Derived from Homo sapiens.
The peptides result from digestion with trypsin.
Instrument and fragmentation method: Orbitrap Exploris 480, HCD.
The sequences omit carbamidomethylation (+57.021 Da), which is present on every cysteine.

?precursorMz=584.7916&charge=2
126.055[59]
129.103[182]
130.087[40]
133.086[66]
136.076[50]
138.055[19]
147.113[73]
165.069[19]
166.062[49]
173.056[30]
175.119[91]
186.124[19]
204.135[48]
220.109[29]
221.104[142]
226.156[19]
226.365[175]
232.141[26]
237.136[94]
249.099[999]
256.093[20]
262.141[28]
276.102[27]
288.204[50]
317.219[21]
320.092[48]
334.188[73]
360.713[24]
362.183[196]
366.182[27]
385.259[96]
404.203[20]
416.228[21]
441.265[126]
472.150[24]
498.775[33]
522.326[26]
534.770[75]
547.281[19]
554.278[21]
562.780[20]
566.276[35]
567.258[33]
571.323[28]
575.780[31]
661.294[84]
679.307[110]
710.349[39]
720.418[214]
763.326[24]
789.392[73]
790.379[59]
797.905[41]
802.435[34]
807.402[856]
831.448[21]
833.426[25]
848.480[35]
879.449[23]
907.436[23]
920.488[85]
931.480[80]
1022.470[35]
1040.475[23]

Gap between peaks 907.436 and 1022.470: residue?
For a gap of 115.034, the match is aspartate (D), with residue mass 115.027.

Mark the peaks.
y1-H2O	129.103
y1-NH3	130.087
Imm-Y	136.076
y1	147.113
a2	221.104
b2	249.099
y2	262.141
a3	334.188
b3	362.183
y6²⁺	404.203
y4	547.281
prec-H2O²⁺	575.780
PYRED internal	661.294
y5	710.349
y6-H2O	789.392
y6-NH3	790.379
y6	807.402
a7	879.449
b7	907.436
y7	920.488
b8	1022.470

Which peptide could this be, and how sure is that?
(-17.03)-QHIPYREDK - confident

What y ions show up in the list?
y1, y2, y4, y5, y6 and y7.

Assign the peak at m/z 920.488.
The peak at m/z 920.488 is y7: the last 7 residues (IPYREDK), charge 1+.

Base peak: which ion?
Peak m/z 249.099 -> b2: the first 2 residues (QH), charge 1+.